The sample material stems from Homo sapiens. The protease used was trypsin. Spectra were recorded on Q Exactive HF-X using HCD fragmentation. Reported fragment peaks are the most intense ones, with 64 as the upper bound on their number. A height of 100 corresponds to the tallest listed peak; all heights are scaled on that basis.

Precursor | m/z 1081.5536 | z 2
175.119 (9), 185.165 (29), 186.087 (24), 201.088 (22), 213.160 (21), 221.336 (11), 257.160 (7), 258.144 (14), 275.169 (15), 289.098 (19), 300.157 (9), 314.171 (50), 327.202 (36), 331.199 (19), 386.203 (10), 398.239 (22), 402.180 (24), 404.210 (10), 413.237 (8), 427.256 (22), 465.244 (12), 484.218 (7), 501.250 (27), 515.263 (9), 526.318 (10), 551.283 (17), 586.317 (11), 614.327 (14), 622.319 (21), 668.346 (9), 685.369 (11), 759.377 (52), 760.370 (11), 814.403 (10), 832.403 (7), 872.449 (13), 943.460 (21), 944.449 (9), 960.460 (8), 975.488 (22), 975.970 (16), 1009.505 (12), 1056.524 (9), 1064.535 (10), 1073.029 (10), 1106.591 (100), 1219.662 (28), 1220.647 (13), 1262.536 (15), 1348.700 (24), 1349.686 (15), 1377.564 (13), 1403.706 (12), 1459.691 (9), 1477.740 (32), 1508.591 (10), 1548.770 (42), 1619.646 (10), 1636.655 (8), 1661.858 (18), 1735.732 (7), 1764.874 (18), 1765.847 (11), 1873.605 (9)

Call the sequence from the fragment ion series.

The uncharged mass of the precursor at m/z 1081.5536 (2+) is 2161.093 Da.

y ions in order from the C-terminus, measured from water plus a proton (19.018):
y2 275.169: +256.151 = a gap that could be K + Q
y3 404.210: +129.041 = E
y4 551.283: +147.073 = F
y5 622.319: +71.036 = A
y6 759.377: +137.058 = H
y7 872.449: +113.072 = L/I
y8 1009.505: +137.056 = H
y(n) 1219.662: +210.157 = a gap that this step does not resolve
y(n) 1348.700: +129.038 = E
y(n) 1477.740: +129.040 = E
y(n) 1548.770: +71.030 = A
y(n) 1661.858: +113.088 = L/I
y(n) 1764.874: +103.016 = C
How far from the last y ion to MH+? 397.23 = a gap that this step does not resolve

Reading from the N-terminal end, the b series starts at a proton (1.007):
b2 213.160: +212.153 = a gap that could be L/I + V
b3 327.202: +114.042 = N
b4 398.239: +71.037 = A
b5 501.250: +103.011 = C
b6 614.327: +113.077 = L/I
b7 685.369: +71.042 = A
b8 814.403: +129.034 = E
b9 943.460: +129.057 = E
b10 1056.524: +113.064 = L/I

From b 1056.524, y 1009.505 and the neutral mass: 97.08 = P

Putting the steps together: {212.153}NACLAEELPHLHAFE{256.151}. This is not a full sequence. Mass does not tell L from I, so L stands for either.

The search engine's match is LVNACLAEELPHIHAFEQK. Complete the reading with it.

LV weighs 212.152, for the gap of 212.153.
QK weighs 256.154, for the gap of 256.151.
Calculated mass 2161.099 Da; observed 2161.093 Da.

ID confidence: 0.99
Peak annotations: 1106.591 = y9 | 759.377 = y6 | 314.171 = LAE internal | 1548.770 = y13 | 327.202 = b3 | 1477.740 = y12 | 185.165 = a2 | 1219.662 = y10 | 501.250 = b5 | 402.180 = NACL internal | 1348.700 = y11 | 186.087 = NA internal | 398.239 = b4 | 975.488 = y17++ | 201.088 = AE internal | 622.319 = y5 | 213.160 = b2 | 943.460 = b9 | 289.098 = NAC internal | 1661.858 = y14 | 1764.874 = y15 | 551.283 = y4 | 275.169 = y2 | 258.144 = y2-NH3 | 614.327 = b6 | 872.449 = y7 | 1009.505 = y8 | 685.369 = b7 | 814.403 = b8 | 404.210 = y3 | 1073.029 = parent-NH3++ | 386.203 = y3-H2O | 1056.524 = b10 | 668.346 = b7-NH3 | 257.160 = y2-H2O | 484.218 = b5-NH3